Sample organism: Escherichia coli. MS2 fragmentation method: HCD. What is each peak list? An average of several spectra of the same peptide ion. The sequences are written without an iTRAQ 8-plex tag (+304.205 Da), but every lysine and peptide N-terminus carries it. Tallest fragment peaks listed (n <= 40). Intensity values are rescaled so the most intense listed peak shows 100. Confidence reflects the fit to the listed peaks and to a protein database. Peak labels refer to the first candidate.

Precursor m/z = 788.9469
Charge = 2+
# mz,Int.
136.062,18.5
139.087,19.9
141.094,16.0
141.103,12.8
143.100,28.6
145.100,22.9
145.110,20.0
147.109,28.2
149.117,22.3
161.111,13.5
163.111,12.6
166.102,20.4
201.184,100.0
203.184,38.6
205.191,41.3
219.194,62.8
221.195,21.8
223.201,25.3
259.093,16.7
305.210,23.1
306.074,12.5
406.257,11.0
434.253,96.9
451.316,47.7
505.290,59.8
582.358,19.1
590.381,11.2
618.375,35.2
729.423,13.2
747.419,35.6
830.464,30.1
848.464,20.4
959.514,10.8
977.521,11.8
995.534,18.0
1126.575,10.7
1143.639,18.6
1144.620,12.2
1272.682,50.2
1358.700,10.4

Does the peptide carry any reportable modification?
None.

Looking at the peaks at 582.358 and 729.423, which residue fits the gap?
That is a gap of 147.065, so it matches phenylalanine (F) (residue mass 147.068).

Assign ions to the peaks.
ion	m/z
y_1 +K	451.316
y_2 +M	582.358
y_3 +F	729.423
y_4 +T	830.464
y_5 +E	959.514
y_7 +AL	1143.639
b_1 +E	434.253
b_2 +A	505.290
b_3 +L	618.375
b_4 +E	747.419
b_5 +T	848.464
b_6 +F	995.534
b_7 +M	1126.575
b_6-H2O	977.521
a_1	406.257
a_3	590.381
cleaved tag	305.210

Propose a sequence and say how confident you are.
  EALETFMK, 0.99

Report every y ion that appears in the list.
y1, y2, y3, y4, y5 and y7.

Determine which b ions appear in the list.
b1, b2, b3, b4, b5, b6 and b7.

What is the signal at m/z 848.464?
The identity of the m/z 848.464 peak is b_5: the first 5 residues (EALET), charge 1+.